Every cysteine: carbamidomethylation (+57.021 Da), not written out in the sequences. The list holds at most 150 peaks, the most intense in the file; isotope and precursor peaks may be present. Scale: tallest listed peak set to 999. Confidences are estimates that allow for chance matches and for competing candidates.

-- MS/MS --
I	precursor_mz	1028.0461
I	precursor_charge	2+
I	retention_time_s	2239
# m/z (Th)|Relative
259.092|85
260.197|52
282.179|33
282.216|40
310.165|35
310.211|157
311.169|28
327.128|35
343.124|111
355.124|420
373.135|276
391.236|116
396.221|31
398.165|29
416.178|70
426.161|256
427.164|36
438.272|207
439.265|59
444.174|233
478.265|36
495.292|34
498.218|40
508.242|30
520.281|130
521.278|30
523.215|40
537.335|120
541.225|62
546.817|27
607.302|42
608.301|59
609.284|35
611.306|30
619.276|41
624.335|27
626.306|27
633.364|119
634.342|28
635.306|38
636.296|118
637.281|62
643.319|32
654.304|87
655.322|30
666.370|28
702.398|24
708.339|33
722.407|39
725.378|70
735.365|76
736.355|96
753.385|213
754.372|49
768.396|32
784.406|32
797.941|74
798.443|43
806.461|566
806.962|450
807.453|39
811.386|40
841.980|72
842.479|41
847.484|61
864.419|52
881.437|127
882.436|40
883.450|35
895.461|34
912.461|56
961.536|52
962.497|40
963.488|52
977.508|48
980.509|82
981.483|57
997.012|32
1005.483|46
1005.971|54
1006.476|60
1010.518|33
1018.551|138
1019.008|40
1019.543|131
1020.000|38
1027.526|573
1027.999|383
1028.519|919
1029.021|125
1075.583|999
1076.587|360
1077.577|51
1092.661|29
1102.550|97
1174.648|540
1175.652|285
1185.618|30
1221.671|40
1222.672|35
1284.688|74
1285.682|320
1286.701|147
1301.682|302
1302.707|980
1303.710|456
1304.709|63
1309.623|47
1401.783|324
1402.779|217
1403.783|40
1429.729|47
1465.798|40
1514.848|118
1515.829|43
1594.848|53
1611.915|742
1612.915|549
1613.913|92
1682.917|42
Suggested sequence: EENAPLVQVGGNTLLEMIK [99%]
Elemental formula: C89H151N23O30S | Theoretical neutral mass: 2054.0718 Da | Intensity explained: 69% | Cleavages seen: 16 of 18 | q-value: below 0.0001 | Protein match: Beta sliding clamp (HNV28_06655, A0A7Y4IFA1) | Protein positions: 121-139 | Taxon: Myxococcus xanthus
Explained peaks:
259.092 b(2)
260.197 y(2)
310.211 int(PLV)
355.124 b(3)-H2O
373.135 b(3)
391.236 y(3)
396.221 int(NAPL)
416.178 a(4)
426.161 b(4)-H2O
427.164 b(4)-H2O+i
438.272 int(PLVQ)
444.174 b(4)
520.281 y(4)
523.215 b(5)-H2O
541.225 b(5)
633.364 y(5)
636.296 b(6)-H2O
637.281 b(6)-NH3
654.304 b(6)
725.378 a(7)
735.365 b(7)-H2O
736.355 b(7)-NH3
753.385 b(7)
797.941 y(15)-NH3²⁺
798.443 y(15)-NH3²⁺+i
806.461 y(15)²⁺
806.962 y(15)²⁺+i
841.980 y(16)²⁺
842.479 y(16)²⁺+i
847.484 y(7)
864.419 b(8)-NH3
881.437 b(8)
882.436 b(8)+i
961.536 y(8)
962.497 b(9)-H2O
963.488 b(9)-NH3
980.509 b(9)
1018.551 y(9)
1075.583 y(10)
1076.587 y(10)+i
1174.648 y(11)
1175.652 y(11)+i
1284.688 y(12)-H2O
1285.682 y(12)-NH3
1302.707 y(12)
1303.710 y(12)+i
1304.709 y(12)+2i
1309.623 b(13)
1401.783 y(13)
1402.779 y(13)+i
1403.783 y(13)+2i
1514.848 y(14)
1611.915 y(15)
1612.915 y(15)+i
1613.913 y(15)+2i

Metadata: Sample organism: Myxococcus xanthus. The sample: material: cells; treatment: biotin 100 µM and cephalexin 35 µg/ml; time: 4 h; medium: 1% CTT liquid medium; extract: streptavidin enrichment of biotinylated proteins, on-bead tryptic digest. The protein sample was treated with trypsin for digestion. The measurements used Orbitrap Exploris 480 as the mass spectrometer and HCD for fragmentation.